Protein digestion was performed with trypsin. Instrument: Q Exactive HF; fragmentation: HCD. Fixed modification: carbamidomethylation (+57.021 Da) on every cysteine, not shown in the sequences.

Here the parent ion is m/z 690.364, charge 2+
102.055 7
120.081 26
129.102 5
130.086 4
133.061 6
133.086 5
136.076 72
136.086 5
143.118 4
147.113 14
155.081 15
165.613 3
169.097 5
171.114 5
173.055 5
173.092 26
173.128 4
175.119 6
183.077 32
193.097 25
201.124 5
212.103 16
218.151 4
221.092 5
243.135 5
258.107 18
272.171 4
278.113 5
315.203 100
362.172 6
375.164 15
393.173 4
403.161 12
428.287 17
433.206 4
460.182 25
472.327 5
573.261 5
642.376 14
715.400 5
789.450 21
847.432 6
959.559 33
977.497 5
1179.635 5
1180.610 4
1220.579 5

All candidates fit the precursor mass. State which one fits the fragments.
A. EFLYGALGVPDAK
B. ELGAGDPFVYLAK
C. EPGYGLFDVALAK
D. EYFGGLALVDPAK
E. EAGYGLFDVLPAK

Choice E (EAGYGLFDVLPAK). Matching the b and y ions to the spectrum gives 2 for A, 3 for B, 2 for C, 4 for D and 9 for E.

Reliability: 99%
Ion assignments:
315.20 y3
136.08 immonium Y
959.56 y9
183.08 b2-H2O
120.08 immonium F
173.09 a2
193.10 internal GY-CO
460.18 b5-H2O
789.45 y7
258.11 b3
428.29 y4
642.38 y6
147.11 y1
403.16 b4-H2O
102.06 a1
362.17 internal FDV
169.10 internal PA
221.09 internal GY
171.11 internal GL
129.10 y1-H2O
201.12 y2-NH3
1179.64 y11
573.26 b6-H2O
278.11 internal GYG
433.21 internal GLFD
218.15 y2
130.09 y1-NH3
143.12 internal GL-CO